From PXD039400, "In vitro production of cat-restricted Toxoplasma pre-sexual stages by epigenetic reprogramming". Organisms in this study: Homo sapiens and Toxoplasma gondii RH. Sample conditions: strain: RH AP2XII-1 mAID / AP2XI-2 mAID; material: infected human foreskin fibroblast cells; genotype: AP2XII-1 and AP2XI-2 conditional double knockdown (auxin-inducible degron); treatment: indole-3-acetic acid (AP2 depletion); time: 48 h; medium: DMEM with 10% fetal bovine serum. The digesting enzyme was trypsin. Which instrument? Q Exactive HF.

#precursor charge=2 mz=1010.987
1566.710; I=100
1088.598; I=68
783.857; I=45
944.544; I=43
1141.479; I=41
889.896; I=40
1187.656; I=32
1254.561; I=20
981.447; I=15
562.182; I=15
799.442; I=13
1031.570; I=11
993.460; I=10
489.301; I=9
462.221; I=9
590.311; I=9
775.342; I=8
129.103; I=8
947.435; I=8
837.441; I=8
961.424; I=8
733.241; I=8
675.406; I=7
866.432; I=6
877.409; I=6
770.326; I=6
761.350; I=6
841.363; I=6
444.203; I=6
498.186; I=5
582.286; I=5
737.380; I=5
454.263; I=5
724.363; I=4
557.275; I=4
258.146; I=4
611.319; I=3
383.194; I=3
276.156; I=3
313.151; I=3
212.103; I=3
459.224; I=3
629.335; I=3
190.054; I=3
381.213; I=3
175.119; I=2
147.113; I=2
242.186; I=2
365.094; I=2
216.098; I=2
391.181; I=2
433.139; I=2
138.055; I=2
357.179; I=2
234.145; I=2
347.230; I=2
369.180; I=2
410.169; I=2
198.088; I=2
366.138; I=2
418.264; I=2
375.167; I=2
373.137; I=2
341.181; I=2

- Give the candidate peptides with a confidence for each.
  (+42.01)-M(+15.99)ENENGTVGSPTASVAALSK (90%)

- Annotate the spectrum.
  147.11 (y1), 234.15 (y2), 347.23 (y3), 418.26 (y4), 489.30 (y5), 675.41 (y7), 944.54 (y10), 1031.57 (y11), 1088.60 (y12), 1187.66 (y13), 190.05 (b1), 433.14 (b3), 562.18 (b4), 733.24 (b6), 129.10 (y1-H2O), 498.19 (b4-CH4SO), 258.15 (internal-GTV), 341.18 (internal-VGSP), 357.18 (internal-SPTA), 373.14 (internal-ENE)

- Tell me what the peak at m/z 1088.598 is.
  Identity of m/z 1088.598: y12 - the last 12 residues (GSPTASVAALSK), charge 1+.

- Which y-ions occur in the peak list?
  y1, y2, y3, y4, y5, y7, y10, y11, y12 and y13.